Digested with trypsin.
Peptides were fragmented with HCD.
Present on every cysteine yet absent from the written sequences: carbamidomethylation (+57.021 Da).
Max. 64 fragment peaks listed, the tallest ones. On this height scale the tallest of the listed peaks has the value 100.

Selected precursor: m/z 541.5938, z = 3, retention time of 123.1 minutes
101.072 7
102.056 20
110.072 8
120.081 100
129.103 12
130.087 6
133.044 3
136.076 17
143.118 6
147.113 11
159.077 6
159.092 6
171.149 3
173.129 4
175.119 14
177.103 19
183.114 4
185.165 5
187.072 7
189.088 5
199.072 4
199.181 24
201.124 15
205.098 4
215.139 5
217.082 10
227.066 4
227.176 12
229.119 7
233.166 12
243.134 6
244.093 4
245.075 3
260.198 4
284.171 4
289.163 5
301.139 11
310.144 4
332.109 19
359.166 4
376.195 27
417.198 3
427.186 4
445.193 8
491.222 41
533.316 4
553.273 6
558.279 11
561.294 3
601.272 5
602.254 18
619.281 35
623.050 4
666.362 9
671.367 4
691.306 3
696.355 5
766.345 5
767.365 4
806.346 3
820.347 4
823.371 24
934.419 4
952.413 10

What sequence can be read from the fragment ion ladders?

Precursor neutral mass is 1621.760 Da (m/z 541.5938, charge state 3+).

For the y series, read from the C-terminus and start from water plus a proton (19.018):
y1 175.119: +156.101 = R
y2 289.163: +114.044 = N
y3 376.195: +87.032 = S
y4 491.222: +115.027 = D
y5 619.281: +128.059 = Q
y6 766.345: +147.064 = F
y7 823.371: +57.026 = G
y8 952.413: +129.042 = E
From the last y ion to the intact peptide (MH+): 670.35 = an unresolved gap

Beginning at a proton (1.007), read the b ions from the N-terminus:
b2 227.176: +226.169 = a mass that would fit L/I + L/I
b(n) 558.279: +331.103 = an unresolved gap
b(n) 671.367: +113.088 = L/I

That gives [gap 226.169][gap 331.103]LEGFQDSNR; these steps do not settle the rest. Mass does not tell L from I, so L stands for either.

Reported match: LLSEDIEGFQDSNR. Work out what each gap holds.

The gap of 226.169 is LL, calculated 226.168.
The gap of 331.103 is SED, calculated 331.102.
Total: 1621.758 Da calculated, 1621.760 Da from the precursor.

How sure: 99%
Matched peaks: 175.119 -> y1, 289.163 -> y2, 376.195 -> y3, 491.222 -> y4, 619.281 -> y5, 310.144 -> y5++, 766.345 -> y6, 823.371 -> y7, 952.413 -> y8, 227.176 -> b2, 558.279 -> b5, 671.367 -> b6, 359.166 -> y3-NH3, 601.272 -> y5-H2O, 602.254 -> y5-NH3, 301.139 -> y5-H2O++, 806.346 -> y7-NH3, 199.181 -> a2, 159.077 -> int EG-CO, 173.129 -> int LS-CO, 177.103 -> int GF-CO, 183.114 -> int LS-H2O, 187.072 -> int EG, 189.088 -> int SE-CO, 199.072 -> int SE-H2O, 201.124 -> int LS, 205.098 -> int GF, 215.139 -> int IE-CO, 217.082 -> int SE, 227.066 -> int ED-H2O, 229.119 -> int DI, 243.134 -> int IE, 244.093 -> int QD, 245.075 -> int ED, 332.109 -> int SED, 445.193 -> int LSED, 101.072 -> Imm-Q, 102.056 -> Imm-E, 120.081 -> Imm-F